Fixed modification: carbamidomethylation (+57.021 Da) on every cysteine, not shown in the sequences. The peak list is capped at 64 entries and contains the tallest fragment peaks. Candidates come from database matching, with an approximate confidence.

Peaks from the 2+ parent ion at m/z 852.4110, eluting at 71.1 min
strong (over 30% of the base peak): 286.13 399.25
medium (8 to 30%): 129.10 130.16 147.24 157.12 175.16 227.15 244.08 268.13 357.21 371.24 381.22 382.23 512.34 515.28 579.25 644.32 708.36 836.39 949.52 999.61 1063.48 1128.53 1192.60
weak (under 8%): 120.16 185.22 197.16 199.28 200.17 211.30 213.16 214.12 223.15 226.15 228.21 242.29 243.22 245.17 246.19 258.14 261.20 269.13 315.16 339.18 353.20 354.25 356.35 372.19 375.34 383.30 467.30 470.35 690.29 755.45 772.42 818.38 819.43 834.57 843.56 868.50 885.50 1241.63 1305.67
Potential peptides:
1) [Acetyl]-DQLLENLQEGM[Oxidation]EVK | 75%
2) anything else | 25%
Precursor neutral mass: 1702.807 Da
Explained peaks:
286.13	b2
399.25	b3
268.13	b2-H2O
1063.48	y9
579.25	y5
708.36	y6
381.22	b3-H2O
1192.60	y10
147.24	y1
357.21	y3-H2O
130.16	a1 or y1-NH3
371.24	a3
836.39	y7
512.34	b4
949.52	y8
129.10	y1-H2O
644.32	y11-H2O^2
819.43	y7-NH3
246.19	y2
258.14	a2
1305.67	y11
868.50	b7
375.34	y3
690.29	y6-H2O
843.56	p-H2O^2
818.38	y7-H2O
755.45	b6

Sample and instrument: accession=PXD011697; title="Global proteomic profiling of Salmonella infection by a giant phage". Sample conditions: organism: Salmonella enterica serovar Typhimurium; material: cells; medium: M9CA medium with glucose. The digesting enzyme was trypsin. Source instrument: Orbitrap Fusion Lumos. The fragment scans are low resolution (about ±0.5 m/z).